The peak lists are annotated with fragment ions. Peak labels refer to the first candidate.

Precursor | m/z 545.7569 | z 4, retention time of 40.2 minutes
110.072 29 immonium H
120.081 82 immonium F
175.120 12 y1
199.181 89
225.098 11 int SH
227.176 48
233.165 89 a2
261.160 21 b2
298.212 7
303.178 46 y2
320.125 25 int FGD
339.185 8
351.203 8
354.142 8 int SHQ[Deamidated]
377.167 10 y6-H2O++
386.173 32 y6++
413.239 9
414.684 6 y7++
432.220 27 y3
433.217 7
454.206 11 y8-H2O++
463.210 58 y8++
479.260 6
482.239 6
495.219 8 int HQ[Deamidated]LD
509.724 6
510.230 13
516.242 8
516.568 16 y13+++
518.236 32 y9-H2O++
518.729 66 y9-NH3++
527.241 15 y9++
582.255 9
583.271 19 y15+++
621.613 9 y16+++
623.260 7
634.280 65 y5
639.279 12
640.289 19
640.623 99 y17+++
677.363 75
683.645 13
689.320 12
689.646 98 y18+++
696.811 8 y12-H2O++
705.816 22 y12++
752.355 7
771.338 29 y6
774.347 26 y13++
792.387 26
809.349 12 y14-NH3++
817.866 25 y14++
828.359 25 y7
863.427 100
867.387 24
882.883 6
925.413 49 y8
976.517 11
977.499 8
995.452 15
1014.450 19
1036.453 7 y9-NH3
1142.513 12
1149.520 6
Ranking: {"IFGDLSHQ[Deamidated]LDQPGHSDEQR": "95%"}
Elemental formula: C92H138N28O34
Calculated mass: 2178.9930 Da
Explained intensity: 65%
Bonds covered: 15 of 18
Source protein: Bridging integrator 3 (BIN3, Q9NQY0)

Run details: Sample source (organism): Homo sapiens. The protease here was trypsin. The data were collected using HCD fragmentation.